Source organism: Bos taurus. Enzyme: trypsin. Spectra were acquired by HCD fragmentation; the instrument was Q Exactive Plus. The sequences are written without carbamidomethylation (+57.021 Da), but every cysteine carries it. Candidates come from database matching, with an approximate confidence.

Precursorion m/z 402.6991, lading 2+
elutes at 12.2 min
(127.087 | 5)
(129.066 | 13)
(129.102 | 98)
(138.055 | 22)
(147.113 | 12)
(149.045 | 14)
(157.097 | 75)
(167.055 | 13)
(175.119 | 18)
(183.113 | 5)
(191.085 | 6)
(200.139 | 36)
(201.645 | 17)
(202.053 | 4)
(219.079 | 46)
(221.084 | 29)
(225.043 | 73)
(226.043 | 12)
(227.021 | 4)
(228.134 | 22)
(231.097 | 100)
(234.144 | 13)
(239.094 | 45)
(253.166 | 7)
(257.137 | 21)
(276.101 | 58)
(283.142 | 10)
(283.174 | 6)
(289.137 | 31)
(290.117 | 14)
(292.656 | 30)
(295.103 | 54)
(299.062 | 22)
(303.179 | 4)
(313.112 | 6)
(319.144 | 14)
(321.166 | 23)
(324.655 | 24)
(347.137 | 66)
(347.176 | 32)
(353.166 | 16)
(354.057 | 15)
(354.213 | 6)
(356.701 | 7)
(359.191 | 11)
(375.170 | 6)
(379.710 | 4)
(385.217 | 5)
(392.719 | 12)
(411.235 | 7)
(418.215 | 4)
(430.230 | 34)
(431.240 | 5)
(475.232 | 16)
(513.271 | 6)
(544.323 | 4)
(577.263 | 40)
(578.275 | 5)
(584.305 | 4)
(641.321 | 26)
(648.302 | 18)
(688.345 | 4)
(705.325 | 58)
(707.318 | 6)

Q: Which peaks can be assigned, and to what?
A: 231.097 [y2]; 129.102 [a2]; 157.097 [b2]; 347.137 [internal GAM[+15.9949]A]; 276.101 [internal GAM[+15.9949]]; 705.325 [y7]; 577.263 [y5]; 200.139 [a3]; 430.230 [y4]; 347.176 [a4]; 289.137 [y5++]; 292.656 [y6-CH4SO++]; 641.321 [y7-CH4SO]; 324.655 [y6++]; 321.166 [y7-CH4SO++]; 228.134 [b3]; 257.137 [y5-CH4SO++]; 648.302 [y6]; 353.166 [y7++]; 290.117 [internal AM[+15.9949]A]; 359.191 [y3]; 375.170 [b4]; 418.215 [internal AM[+15.9949]AK]; 584.305 [y6-CH4SO]

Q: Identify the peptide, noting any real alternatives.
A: VGAM[+15.9949]AKPD (confidence 99%)